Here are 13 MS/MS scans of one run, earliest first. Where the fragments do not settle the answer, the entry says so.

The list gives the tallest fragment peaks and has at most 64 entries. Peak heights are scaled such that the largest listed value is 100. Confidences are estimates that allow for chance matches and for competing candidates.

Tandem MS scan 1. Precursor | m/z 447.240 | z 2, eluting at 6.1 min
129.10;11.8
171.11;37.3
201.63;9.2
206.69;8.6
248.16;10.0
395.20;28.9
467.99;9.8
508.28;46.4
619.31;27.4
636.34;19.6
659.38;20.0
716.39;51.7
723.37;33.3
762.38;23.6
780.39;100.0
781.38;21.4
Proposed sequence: LGSQIM(ox)TK
Est. probability: 99%
Theoretical neutral mass: 892.4688 Da | Bond coverage: 6 of 7 | Neutral mass: 892.465 Da
Peaks accounted for:
ion	m/z
y7	780.39
y7-64	716.39
y4	508.28
b2	171.11
y6	723.37
y3	395.20
y5-17	619.31
y7-18	762.38
y6-64	659.38
y5	636.34
y1-18	129.10
y2	248.16

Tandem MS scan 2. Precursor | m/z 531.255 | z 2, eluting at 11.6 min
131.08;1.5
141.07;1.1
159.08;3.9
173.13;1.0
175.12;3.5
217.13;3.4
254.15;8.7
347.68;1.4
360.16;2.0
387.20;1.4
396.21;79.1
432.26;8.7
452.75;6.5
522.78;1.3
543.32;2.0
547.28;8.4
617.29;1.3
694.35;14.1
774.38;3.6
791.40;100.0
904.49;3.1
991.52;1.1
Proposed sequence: GNEAM(ox)PASIR
Est. probability: 60%
Neutral mass: 1060.495 Da
Peaks accounted for:
ion	m/z
y1	175.12
y5	543.32
Probable co-eluting peptide: ASIPFDKER/2 at m/z 531.78, with b2 159.08, y3 432.26, y4 547.28, y5 694.35, y6 791.40, y7 904.49, y8 991.52

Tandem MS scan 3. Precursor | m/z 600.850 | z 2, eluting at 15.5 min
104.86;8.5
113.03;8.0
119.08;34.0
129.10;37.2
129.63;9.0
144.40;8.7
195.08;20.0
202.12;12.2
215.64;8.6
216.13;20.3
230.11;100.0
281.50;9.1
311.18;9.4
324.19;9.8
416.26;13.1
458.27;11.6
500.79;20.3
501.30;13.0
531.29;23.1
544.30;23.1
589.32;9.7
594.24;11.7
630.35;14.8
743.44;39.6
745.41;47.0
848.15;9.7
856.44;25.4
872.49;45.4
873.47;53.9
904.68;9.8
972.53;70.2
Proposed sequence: ISKELVDLQR
Est. probability: 99%
Theoretical neutral mass: 1199.6874 Da | Bond coverage: 7 of 9 | Neutral mass: 1199.685 Da
Peaks accounted for:
ion	m/z
y7	872.49
y6	743.44
y9^2	544.30
y4	531.29
y8^2	500.79
y5	630.35
y3	416.26
b4	458.27

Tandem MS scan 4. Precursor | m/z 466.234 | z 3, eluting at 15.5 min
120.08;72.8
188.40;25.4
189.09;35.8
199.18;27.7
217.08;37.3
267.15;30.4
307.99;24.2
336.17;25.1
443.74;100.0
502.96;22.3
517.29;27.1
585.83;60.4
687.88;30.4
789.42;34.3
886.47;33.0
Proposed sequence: SEFFPTEAGQKR
Est. probability: 90%
Theoretical neutral mass: 1395.6783 Da | Bond coverage: 3 of 11 | Neutral mass: 1395.680 Da
Peaks accounted for:
ion	m/z
y8^2	443.74
imm(F)	120.08
b2	217.08
a2	189.09
y7	789.42
y8	886.47
y6-17^2	336.17

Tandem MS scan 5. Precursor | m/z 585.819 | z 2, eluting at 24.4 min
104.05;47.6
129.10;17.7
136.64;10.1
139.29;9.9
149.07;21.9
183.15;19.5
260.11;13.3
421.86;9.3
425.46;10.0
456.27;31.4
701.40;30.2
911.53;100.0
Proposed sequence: MQPLGLNEIR
Est. probability: 60%
Neutral mass: 1169.623 Da
Peaks accounted for:
ion	m/z
y8	911.53
imm(M)	104.05
y8^2	456.27
y6	701.40
b2	260.11

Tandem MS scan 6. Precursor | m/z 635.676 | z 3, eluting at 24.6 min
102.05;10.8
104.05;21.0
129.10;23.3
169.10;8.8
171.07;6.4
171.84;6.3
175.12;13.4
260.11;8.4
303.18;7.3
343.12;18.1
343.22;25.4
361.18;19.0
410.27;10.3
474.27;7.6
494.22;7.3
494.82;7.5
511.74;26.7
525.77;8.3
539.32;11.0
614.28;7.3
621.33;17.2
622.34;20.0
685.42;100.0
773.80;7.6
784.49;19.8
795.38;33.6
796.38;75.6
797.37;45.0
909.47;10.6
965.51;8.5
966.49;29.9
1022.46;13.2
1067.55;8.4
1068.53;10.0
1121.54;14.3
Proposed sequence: MQDKYLNEVVPALKEK
Est. probability: 90%
Theoretical neutral mass: 1904.0077 Da | Bond coverage: 4 of 15 | Neutral mass: 1904.006 Da
Peaks accounted for:
ion	m/z
y6	685.42
b8^2	511.74
y6^2	343.22
y1-18	129.10
imm(M)	104.05
y7	784.49
b9	1121.54
b8	1022.46
imm(E)	102.05
b2	260.11

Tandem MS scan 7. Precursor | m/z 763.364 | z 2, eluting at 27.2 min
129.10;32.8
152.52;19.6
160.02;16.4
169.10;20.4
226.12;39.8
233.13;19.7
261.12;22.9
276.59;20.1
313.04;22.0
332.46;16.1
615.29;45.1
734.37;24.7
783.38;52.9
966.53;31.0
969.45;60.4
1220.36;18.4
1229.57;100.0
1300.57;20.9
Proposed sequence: GAPAPYWGYYQPR
Est. probability: 90%
Theoretical neutral mass: 1524.7150 Da | Bond coverage: 4 of 12 | Neutral mass: 1524.713 Da
Peaks accounted for:
ion	m/z
y9	1229.57
y7	969.45
y6	783.38
y9^2	615.29
b3	226.12
int PY	261.12
int AP	169.10
int PY-28	233.13

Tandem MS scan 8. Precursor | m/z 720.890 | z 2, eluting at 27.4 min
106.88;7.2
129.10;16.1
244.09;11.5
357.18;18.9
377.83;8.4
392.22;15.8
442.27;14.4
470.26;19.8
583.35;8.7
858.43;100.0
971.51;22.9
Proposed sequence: GGELLIPDESVVGR
Est. probability: 90%
Theoretical neutral mass: 1439.7620 Da | Bond coverage: 4 of 13 | Neutral mass: 1439.765 Da
Peaks accounted for:
ion	m/z
y8	858.43
y9	971.51
b5	470.26
b4	357.18
a5	442.27
b3	244.09
b6	583.35

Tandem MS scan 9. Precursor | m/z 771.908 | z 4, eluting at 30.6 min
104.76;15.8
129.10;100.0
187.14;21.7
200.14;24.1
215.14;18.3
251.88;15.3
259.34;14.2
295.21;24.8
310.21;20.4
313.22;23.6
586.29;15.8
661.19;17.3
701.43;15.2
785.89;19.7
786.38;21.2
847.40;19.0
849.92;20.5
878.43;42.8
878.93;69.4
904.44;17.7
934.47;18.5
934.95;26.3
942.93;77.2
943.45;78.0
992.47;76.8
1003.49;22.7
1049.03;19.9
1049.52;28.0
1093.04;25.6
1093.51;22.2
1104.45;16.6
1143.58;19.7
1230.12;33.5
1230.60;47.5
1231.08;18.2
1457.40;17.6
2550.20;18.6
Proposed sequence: AKLTLVSSTSIVEGGAHDVMLKDNGMSPVK
Est. probability: 90%
Theoretical neutral mass: 3083.5995 Da | Bond coverage: 8 of 29 | Neutral mass: 3083.603 Da
Peaks accounted for:
ion	m/z
y1-18	129.10
y19^2	992.47
y17^2 M+1	878.93
y17^2	878.43
y20^2 M+1	1049.52
b3-18	295.21
b2	200.14
b3	313.22
y16^2	849.92
y20^2	1049.03
y14^2	785.89
y8	847.40

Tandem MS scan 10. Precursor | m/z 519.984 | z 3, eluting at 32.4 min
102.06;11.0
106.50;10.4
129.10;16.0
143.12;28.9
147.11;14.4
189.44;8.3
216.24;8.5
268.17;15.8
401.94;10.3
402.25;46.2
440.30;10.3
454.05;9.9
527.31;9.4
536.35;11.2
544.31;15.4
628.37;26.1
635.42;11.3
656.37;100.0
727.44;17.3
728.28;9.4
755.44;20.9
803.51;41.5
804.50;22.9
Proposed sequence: RLGISEVPAVLYIK
Est. probability: 90%
Theoretical neutral mass: 1556.9290 Da | Bond coverage: 6 of 13 | Neutral mass: 1556.930 Da
Peaks accounted for:
ion	m/z
b6	656.37
y7^2	402.25
y7	803.51
b7	755.44
a7	727.44
y1-18	129.10
int VPA	268.17
int PAVLY	544.31
y1	147.11
y5	635.42
y4	536.35
imm(E)	102.06
b4	440.30

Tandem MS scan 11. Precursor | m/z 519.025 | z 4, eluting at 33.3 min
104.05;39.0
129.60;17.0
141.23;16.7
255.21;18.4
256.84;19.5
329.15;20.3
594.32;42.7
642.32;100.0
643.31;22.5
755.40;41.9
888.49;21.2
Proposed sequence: DRLAGEIMDALNNSGAAVKK
Est. probability: 60%
Neutral mass: 2072.071 Da
Peaks accounted for:
ion	m/z
b6	642.32
y12^2	594.32
b7	755.40
imm(M)	104.05
y9	888.49

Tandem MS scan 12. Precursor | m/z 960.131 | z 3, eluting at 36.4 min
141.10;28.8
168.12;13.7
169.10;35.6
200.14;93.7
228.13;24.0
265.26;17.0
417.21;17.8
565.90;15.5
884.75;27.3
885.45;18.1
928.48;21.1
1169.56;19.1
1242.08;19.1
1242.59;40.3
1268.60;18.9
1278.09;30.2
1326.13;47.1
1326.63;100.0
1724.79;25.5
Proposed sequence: NIPAFTVQFHPEASAGPNDTGYLFER
Est. probability: 60%
Neutral mass: 2877.371 Da
Peaks accounted for:
ion	m/z
y24^2 M+1	1326.63
a2	200.14
y24^2	1326.13
y22^2 M+1	1242.59
b2	228.13
y22^2	1242.08
y11	1268.60
y7	885.45
int PAFT	417.21

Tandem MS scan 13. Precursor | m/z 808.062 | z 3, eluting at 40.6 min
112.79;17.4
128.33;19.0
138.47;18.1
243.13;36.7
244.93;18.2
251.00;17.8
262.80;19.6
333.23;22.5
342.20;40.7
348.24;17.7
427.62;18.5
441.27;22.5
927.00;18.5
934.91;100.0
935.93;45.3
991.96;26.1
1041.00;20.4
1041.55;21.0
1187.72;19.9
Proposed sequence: LEVVIPEEYMGDVMGDINSRR
Est. probability: 60%
Neutral mass: 2421.164 Da
Peaks accounted for:
ion	m/z
y16^2	934.91
b3	342.20
b2	243.13
b4	441.27
y18^2	1041.00

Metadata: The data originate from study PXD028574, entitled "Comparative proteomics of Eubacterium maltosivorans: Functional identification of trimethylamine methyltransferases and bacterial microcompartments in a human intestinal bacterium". The sample derives from Eubacterium maltosivorans. The protease used was trypsin. MS2 spectra: HCD, acquired on Orbitrap Exploris 480.